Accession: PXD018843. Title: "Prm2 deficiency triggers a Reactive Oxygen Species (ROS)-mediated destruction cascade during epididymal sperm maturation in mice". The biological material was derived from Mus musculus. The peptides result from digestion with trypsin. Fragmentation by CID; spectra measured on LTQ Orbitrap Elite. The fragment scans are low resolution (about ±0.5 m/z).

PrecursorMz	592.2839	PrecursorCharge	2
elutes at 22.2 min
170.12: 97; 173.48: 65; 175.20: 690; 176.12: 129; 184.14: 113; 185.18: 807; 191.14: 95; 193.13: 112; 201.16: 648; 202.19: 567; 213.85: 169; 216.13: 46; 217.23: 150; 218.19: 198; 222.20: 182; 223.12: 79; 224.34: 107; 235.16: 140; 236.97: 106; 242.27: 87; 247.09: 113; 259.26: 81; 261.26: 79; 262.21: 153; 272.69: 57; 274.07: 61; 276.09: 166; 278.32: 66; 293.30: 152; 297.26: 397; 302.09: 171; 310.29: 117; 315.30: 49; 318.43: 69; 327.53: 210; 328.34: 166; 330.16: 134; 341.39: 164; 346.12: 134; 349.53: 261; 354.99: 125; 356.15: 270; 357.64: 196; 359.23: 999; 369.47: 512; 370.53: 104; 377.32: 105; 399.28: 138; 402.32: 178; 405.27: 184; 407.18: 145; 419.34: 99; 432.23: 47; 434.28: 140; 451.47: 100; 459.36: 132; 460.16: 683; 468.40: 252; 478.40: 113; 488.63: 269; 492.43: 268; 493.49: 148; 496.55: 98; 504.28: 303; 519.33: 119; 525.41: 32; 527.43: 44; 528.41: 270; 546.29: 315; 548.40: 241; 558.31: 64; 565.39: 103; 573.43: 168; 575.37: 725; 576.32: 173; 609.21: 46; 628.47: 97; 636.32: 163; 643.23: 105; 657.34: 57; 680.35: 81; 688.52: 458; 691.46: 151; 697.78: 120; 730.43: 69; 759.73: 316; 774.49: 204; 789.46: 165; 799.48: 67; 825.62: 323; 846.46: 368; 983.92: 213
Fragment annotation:
- y1 or b2, 175.20
- y2, 262.21
- a3, 310.29
- y3, 359.23
- b4-H2O, 407.18
- b5-H2O, 478.40
- y5-NH3, 558.31
- y5, 575.37
- y5 iso1, 576.32
- b6, 609.21
- y6, 688.52
- y7, 759.73
- b8, 825.62
- y8, 846.46
Match: SSYSALSEPSR
How sure: 99%
Modified residues: none; Chemical formula: C49H78N14O20; Calculated monoisotopic mass: 1182.5517 Da; Precursor mass error: +1.3 ppm; Intensity explained: 26%; Bonds covered: 6 of 10; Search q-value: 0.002; Protein: Enoyl-[acyl-carrier-protein] reductase, mitochondrial (Mecr, Q9DCS3); Residues: 32-42; Precursor neutral mass: 1182.553 Da; Specificity: one end was not made by the enzyme; Order not shown by the fragments: S1-Y3, S7-E8, S10-R11